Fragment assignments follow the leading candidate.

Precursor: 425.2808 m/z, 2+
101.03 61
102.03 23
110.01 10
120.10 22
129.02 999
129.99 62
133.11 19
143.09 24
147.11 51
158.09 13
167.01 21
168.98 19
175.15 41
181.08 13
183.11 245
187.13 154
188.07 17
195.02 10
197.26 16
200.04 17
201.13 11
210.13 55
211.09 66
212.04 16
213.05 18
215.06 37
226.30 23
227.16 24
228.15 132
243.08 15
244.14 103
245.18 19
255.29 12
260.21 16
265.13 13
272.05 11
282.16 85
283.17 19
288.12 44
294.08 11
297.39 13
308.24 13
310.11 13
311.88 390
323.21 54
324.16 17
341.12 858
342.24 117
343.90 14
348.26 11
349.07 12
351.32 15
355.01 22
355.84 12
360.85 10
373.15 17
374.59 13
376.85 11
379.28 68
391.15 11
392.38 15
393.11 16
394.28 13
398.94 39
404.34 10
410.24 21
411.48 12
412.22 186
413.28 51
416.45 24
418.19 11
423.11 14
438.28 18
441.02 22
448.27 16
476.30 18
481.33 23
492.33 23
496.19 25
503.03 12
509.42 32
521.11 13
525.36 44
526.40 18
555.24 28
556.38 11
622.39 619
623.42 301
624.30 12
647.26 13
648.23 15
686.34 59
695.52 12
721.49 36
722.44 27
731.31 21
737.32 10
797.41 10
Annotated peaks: 147.11 y1 +K; 244.14 y2 +P; 341.12 y3 +P; 412.22 y4 +A; 525.36 y5 +L; 622.39 y6 +P; 311.88 y6^2; 721.49 y7 +V; 228.15 b2 +KV; 509.42 b5 +PLA; 129.02 y1-H2O; 227.16 y2-NH3; 323.21 y3-H2O; 210.13 b2-H2O; 211.09 b2-NH3; 492.33 b5-NH3; 686.34 b7-NH3; 101.03 a1; 481.33 a5; 413.28 y4 13C; 526.40 y5 13C; 623.42 y6 13C
Best candidate: KVPLAPPK
Probability correct: 99%
Other contenders: -
Chemical formula: C41H72N10O9
Monoisotopic mass: 848.5484 Da
Bond coverage: 7 of 7
Taxon: Homo sapiens
Observed mass: 848.547 Da
Order taken from the database: none

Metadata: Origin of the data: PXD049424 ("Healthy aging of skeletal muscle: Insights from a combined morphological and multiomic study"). This one is from Homo sapiens. Sample conditions: material: skeletal muscle biopsy; clinical group: healthy (no neuromuscular disorder); extract: whole tissue protein lysate, tryptic digest. Protein cleavage by trypsin. Instrument and fragmentation method: Orbitrap Fusion Lumos, HCD. Low-resolution MS/MS; allow 0.5 m/z on fragment masses.